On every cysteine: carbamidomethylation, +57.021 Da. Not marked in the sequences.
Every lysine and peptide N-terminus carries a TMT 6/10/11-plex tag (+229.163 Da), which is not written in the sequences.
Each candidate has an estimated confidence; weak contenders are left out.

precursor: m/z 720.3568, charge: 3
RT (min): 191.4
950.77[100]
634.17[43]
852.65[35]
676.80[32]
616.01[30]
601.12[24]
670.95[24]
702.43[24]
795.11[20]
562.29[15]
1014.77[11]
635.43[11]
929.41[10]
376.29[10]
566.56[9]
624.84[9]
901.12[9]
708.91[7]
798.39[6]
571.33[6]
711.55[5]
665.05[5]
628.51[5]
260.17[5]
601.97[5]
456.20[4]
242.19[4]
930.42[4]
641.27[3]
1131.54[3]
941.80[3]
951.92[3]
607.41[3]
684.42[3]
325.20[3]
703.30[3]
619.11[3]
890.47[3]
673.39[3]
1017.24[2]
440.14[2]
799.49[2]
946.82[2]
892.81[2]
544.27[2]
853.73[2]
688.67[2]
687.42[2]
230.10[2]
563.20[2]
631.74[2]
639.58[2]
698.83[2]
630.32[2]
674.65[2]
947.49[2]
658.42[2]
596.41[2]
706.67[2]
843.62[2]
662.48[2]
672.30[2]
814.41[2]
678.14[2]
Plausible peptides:
* FFYSDQNVDSRDPVQL (almost certain, 99%)
Precursor error: -2.2 ppm
Peaks accounted for: 242.19: y2-H2O, 260.17: y2, 566.56: b7²⁺, 571.33: y5, 616.01: b8²⁺, 673.39: b9²⁺, 687.42: b3, 795.11: b11²⁺, 852.65: b12²⁺, 901.12: b13²⁺, 929.41: y8, 930.42: y8 iso1, 950.77: b14²⁺, 1014.77: b15²⁺, 1131.54: b7

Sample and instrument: Derived from Rattus norvegicus. Sample conditions: strain: Han Wistar (RjHan:WI); time: 12 weeks on diet; diet: CDAA and CSAA animals mixed in one TMT plex. Protease for the digest: trypsin. Recorded with CID fragmentation (instrument: Orbitrap Fusion Lumos). Fragments were measured at unit resolution, so match them within 0.5 m/z.